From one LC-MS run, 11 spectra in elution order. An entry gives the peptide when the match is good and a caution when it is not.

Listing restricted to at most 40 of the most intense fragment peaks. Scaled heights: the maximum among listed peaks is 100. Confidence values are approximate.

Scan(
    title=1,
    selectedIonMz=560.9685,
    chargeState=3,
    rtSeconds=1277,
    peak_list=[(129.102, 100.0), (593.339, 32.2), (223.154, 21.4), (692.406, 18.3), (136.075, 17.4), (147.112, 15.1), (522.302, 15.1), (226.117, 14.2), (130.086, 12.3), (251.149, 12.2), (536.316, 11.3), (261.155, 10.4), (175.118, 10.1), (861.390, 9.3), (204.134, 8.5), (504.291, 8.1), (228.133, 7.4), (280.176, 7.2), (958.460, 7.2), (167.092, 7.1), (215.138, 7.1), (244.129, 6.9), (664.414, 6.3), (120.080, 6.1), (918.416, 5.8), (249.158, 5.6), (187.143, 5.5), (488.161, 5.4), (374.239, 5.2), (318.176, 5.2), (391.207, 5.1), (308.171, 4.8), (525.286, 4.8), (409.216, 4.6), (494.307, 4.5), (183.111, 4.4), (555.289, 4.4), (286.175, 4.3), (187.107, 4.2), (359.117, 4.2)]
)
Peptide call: no peptide assigned
Observed mass: 1679.884 Da

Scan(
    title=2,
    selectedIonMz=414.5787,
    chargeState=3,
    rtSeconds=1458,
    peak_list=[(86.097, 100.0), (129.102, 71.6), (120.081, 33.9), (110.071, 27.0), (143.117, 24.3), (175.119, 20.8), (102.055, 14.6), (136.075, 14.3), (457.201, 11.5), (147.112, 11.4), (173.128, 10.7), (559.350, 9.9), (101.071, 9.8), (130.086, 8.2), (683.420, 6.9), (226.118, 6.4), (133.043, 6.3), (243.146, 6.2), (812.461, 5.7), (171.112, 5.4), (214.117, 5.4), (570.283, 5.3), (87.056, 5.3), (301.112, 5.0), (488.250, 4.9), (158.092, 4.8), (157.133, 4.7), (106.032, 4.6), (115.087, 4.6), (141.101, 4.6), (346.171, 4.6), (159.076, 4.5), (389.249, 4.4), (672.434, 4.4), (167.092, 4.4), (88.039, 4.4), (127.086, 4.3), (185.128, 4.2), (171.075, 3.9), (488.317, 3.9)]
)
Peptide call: [Carbamidomethyl]-VGDQLLAVNKK - 70%
Observed mass: 1240.714 Da
Peak identities:
imm. L/I: 86.097
imm. N: 87.056
imm. D: 88.039
imm. Q: 101.071
a1: 129.102
y1-17: 130.086
int(AV-28): 143.117
y1: 147.112
int(LA-28): 157.133
int(AV): 171.112
int(LA): 185.128
b2: 214.117
int(GDQ): 301.112
y3: 389.249
b4: 457.201
y4: 488.317
y5: 559.350
b5: 570.283
y6: 672.434

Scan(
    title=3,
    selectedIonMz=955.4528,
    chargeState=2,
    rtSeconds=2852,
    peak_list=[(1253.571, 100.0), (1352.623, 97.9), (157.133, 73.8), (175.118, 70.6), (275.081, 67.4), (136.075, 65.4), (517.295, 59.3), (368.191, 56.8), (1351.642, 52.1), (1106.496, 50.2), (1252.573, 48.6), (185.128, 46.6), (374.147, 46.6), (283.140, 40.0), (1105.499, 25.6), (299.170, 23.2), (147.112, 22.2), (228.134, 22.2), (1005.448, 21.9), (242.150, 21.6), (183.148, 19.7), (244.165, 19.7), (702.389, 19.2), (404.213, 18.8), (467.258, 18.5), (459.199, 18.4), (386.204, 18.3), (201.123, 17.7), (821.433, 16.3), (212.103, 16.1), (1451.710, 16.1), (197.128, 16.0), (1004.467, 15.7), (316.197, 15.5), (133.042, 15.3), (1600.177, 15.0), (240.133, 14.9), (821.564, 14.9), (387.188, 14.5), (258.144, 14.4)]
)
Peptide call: AINC[Carbamidomethyl]VVFTNDEELQEK via the M+1 peak - 99%
Formula: C81H129N21O30S
Theoretical neutral mass: 1907.8935 Da
Explained intensity: 48%
Backbone bonds with an ion: 9 of 15
Protein: Ribosomal protein (PTTT1_LOCUS50296, A0A8J9TYM9)
Species: Phaeodactylum tricornutum
Observed mass: 1908.891 Da (M+1 peak)
Stretches of unproven order: A1-I2, T8-E12, Q14-E15
Peak identities:
imm. C(cam): 133.042
y1: 147.112
a2: 157.133
b2: 185.128
y2-18: 258.144
b3: 299.170
int(NC[Carbamidomethyl]V): 374.147
y3-18: 386.204
y3-17: 387.188
y3: 404.213
b4: 459.199
y4: 517.295
y9: 1105.499
y9 13C: 1106.496
y10: 1252.573
y10 13C: 1253.571
y11: 1351.642

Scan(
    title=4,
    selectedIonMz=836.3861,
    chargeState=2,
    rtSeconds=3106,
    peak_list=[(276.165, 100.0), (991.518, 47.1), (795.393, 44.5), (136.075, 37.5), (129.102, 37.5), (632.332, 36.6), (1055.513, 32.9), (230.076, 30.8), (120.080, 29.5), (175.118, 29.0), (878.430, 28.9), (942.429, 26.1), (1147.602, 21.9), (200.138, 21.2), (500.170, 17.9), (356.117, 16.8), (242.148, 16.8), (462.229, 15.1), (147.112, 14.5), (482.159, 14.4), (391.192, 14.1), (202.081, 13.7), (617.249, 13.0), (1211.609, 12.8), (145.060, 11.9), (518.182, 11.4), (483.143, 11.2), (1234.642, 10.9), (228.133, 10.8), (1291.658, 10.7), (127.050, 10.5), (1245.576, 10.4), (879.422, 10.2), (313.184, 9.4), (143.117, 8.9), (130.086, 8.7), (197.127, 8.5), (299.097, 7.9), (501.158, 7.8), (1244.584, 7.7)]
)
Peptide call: [Carbamidomethyl]-DGSGSGVLM[Oxidation]YGLADTR - 55%; D[Carbamidomethyl]GSGSGVLM[Oxidation]YGLADTR - 20%
These differ only in where the modification sits.
Observed mass: 1670.758 Da
Peak identities for the first candidate:
imm. Y: 136.075
a1: 145.060
y1: 175.118
a2: 202.081
b2: 230.076
int(GLA): 242.148
y2: 276.165
b3-18: 299.097
b4-18: 356.117
y3: 391.192
y4: 462.229
b6-18: 500.170
b6: 518.182
b7: 617.249
y6: 632.332
y7: 795.393
y8-64: 878.430
y8: 942.429
y9-64: 991.518
y9: 1055.513
y11-64: 1147.602
y11: 1211.609
y12-64: 1234.642
y13-64: 1291.658

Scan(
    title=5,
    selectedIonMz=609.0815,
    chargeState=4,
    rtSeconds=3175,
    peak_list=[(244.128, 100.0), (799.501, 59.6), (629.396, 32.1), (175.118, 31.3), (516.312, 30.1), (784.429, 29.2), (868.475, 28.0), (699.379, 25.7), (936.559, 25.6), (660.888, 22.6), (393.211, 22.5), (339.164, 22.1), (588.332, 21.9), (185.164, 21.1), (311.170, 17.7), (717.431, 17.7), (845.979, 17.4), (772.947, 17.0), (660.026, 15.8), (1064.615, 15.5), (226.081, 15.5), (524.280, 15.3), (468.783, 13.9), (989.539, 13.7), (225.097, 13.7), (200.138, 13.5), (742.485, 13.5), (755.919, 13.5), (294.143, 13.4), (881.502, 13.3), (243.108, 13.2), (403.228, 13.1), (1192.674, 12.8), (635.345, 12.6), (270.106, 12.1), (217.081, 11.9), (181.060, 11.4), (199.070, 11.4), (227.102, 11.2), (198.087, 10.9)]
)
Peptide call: QNLVDTAEQLKQQHGLLLVER via the M+1 peak - 60%; QN[Deamidated]LVDTAEQLKQQHGLLLVER - 15%; Q[Deamidated]NLVDTAEQLKQQHGLLLVER - 15%
The extra dalton could be deamidation or an isotope peak.
Protein: Plastid lipid-associated protein/fibrillin conserved domain-containing protein (PTTT1_LOCUS54028, A0A8J9SJ76)
Species: Phaeodactylum tricornutum
Observed mass: 2432.297 Da (M+1 peak)
Peak identities for the first candidate:
y1: 175.118
int(DT-18): 199.070
int(DT): 217.081
b2-18: 225.097
b2-17: 226.081
b2: 243.108
b3-17: 339.164
y3: 403.228
y8^2: 468.783
y4: 516.312
y10-17^2: 588.332
y5: 629.396
y17^3: 660.026
y11^2: 660.888
y12^2: 717.431
y6: 742.485
y13-17^2: 772.947
y7: 799.501
y14^2: 845.979
y15^2: 881.502
y8: 936.559
y17^2: 989.539
y9: 1064.615
y10: 1192.674

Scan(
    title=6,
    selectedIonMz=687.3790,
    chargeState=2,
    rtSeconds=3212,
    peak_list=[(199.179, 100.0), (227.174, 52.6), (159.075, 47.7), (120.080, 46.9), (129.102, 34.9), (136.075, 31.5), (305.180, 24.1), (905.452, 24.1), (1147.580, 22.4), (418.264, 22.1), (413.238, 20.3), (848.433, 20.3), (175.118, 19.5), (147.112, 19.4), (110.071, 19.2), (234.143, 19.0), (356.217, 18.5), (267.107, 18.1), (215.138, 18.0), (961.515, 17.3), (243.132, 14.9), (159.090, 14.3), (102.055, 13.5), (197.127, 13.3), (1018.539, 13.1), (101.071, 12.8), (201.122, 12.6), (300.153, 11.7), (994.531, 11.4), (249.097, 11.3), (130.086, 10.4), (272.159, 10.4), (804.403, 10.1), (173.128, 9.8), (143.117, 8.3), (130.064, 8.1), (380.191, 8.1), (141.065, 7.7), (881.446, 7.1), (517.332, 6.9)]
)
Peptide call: ILEITDD[Carbamidomethyl]VLASK - 35%; ILEITD[Carbamidomethyl]DVLASK - 35%
These differ only in where the modification sits.
Observed mass: 1372.743 Da
Peak identities for the first candidate:
imm. E: 102.055
y1-18: 129.102
y1-17: 130.086
int(AS-18): 141.065
y1: 147.112
int(AS): 159.075
int(IT-18): 197.127
a2: 199.179
int(IT): 215.138
b2: 227.174
y2: 234.143
int(LE): 243.132
int(LAS): 272.159
y3: 305.180
b3: 356.217
y4: 418.264
y5: 517.332
y7: 804.403
y8: 905.452
y9: 1018.539
y10: 1147.580

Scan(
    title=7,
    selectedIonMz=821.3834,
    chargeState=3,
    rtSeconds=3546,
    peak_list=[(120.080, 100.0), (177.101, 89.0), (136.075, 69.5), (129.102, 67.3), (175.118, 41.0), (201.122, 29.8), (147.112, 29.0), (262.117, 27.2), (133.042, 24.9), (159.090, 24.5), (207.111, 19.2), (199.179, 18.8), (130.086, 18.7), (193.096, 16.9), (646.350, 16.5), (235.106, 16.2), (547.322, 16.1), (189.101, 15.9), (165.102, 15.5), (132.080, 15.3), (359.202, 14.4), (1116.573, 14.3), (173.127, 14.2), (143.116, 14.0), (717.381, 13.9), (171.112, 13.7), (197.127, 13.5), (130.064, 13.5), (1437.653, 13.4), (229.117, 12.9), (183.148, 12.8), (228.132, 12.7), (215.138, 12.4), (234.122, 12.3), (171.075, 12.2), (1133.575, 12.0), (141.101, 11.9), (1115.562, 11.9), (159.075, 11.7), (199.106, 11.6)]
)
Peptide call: AYFPPTFEADGYFTHATSVPSR via the M+1 peak - 65%
Observed mass: 2461.128 Da (M+1 peak)
Peak identities:
imm. F: 120.080
imm. Y: 136.075
y1: 175.118
a2: 207.111
b2: 235.106
y3: 359.202
y6: 646.350
y7: 717.381
y13: 1437.653

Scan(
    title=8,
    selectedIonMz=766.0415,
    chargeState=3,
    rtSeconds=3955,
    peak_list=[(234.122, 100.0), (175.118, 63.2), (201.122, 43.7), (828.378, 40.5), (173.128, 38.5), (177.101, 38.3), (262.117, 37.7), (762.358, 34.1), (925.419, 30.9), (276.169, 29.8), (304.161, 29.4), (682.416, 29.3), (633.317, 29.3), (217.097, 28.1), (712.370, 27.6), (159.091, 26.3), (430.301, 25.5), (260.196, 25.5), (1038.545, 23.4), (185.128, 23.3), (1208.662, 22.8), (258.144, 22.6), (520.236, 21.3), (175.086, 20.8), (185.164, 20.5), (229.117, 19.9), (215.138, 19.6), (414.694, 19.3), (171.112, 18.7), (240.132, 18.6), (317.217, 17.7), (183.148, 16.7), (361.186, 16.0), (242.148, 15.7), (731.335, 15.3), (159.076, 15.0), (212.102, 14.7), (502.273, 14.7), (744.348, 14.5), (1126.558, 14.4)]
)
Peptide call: NFSDTGNFGFGINEHIDLGIK via the M+1 peak - 90%
Formula: C103H151N27O33
Theoretical neutral mass: 2294.0968 Da
Explained intensity: 23%
Backbone bonds with an ion: 6 of 20
Protein: 50S ribosomal protein L5, chloroplastic (PTTT1_LOCUS32533, A0A8J9SAR4)
Species: Phaeodactylum tricornutum
Observed mass: 2295.103 Da (M+1 peak)
Stretches of unproven order: N1-F2, S3-F10, G11-I12, N13-D17, I20-K21
Peak identities:
a2: 234.122
y2: 260.196
b2: 262.117
y3: 317.217
y4: 430.301
y9: 1038.545
y11: 1208.662

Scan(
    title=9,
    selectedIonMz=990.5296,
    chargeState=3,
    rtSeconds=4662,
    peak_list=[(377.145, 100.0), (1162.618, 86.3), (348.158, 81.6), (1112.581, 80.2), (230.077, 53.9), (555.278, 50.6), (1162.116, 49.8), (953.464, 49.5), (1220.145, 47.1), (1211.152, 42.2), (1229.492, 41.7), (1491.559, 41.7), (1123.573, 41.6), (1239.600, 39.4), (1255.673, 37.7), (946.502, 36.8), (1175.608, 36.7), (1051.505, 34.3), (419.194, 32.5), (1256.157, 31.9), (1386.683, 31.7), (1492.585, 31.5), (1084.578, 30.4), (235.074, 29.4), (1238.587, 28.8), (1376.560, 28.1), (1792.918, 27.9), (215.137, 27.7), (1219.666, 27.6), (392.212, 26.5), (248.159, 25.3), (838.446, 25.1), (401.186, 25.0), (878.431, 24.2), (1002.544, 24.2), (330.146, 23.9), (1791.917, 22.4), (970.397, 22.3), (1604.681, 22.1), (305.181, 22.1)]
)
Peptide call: not identified
Observed mass: 2968.567 Da

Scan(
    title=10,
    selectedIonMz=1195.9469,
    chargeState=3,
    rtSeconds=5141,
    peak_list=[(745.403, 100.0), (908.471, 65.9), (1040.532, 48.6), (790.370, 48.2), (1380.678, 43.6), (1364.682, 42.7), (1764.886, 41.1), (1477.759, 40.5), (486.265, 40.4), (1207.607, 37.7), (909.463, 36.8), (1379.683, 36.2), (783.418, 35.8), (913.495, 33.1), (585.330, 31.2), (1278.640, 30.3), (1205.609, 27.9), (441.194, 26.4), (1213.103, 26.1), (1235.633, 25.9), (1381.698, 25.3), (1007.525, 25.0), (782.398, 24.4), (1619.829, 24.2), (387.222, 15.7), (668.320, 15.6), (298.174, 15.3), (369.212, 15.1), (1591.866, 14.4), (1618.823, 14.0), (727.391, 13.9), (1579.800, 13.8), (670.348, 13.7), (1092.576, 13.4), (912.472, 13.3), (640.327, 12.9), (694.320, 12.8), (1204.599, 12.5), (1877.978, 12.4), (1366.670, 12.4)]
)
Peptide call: GANAKDLLEQPDIDGGLIGGASLTADFFNVVNGAPK via the M+1 peak - 90%
Formula: C158H250N42O53
Theoretical neutral mass: 3583.8158 Da
Explained intensity: 36%
Backbone bonds with an ion: 11 of 35
Protein: Triosephosphate isomerase (PTTT1_LOCUS40567, A0A8J9T2Y1)
Species: Phaeodactylum tricornutum
Observed mass: 3584.819 Da (M+1 peak)
Stretches of unproven order: G1-L7, L8-E9, P11-I18, G19-A21, S22-L23, F27-V30, N32-K36
Peak identities:
y3-17: 298.174
int(PDID): 441.194
y5: 486.265
y6: 585.330
b7: 670.348
b9: 912.472
b10: 1040.532
y10: 1092.576
y11: 1207.607
y12: 1278.640
y13: 1379.683
y13 13C: 1380.678
y15: 1579.800
y18: 1764.886

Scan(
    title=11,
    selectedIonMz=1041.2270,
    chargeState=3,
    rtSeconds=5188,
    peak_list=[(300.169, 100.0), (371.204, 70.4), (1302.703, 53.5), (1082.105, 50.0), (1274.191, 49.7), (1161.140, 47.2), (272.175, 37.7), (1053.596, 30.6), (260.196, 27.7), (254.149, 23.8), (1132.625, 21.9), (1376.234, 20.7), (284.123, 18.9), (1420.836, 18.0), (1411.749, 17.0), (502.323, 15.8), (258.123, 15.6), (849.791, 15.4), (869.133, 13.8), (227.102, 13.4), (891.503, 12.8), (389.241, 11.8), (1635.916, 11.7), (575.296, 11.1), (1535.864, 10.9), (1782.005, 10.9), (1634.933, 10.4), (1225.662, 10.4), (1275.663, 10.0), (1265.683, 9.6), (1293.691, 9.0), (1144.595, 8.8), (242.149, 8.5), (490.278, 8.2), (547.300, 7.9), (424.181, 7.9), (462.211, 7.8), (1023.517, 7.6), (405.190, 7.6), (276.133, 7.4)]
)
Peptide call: IWAFGPEGTGPNLFVDTTK[Trimethyl]GVNYLLEIK - 80%
Observed mass: 3120.659 Da
Peak identities:
int(PE): 227.102
int(WA): 258.123
y2: 260.196
a2: 272.175
int(AFG): 276.133
int(GPE): 284.123
b2: 300.169
b3: 371.204
y3: 389.241
int(WAF): 405.190
int(WAFG): 462.211
y4: 502.323
a5: 547.300
b5: 575.296
y15^2: 891.503
y18^2: 1053.596
y19^2: 1082.105
y20^2: 1132.625
y21^2: 1161.140
y22^2: 1225.662
y23-17^2: 1265.683
y23^2: 1274.191
y24-18^2: 1293.691
y24^2: 1302.703
y25^2: 1376.234
y26^2: 1411.749
y12: 1420.836
y13: 1535.864
y14: 1634.933
y15: 1782.005

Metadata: Sample source (organism): Phaeodactylum tricornutum. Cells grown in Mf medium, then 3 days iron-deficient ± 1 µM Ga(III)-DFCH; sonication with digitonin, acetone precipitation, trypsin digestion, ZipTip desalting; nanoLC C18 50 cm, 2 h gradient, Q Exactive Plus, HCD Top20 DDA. Sample details: material: cells. Digestion protease: trypsin. Analysis was carried out on Q Exactive Plus.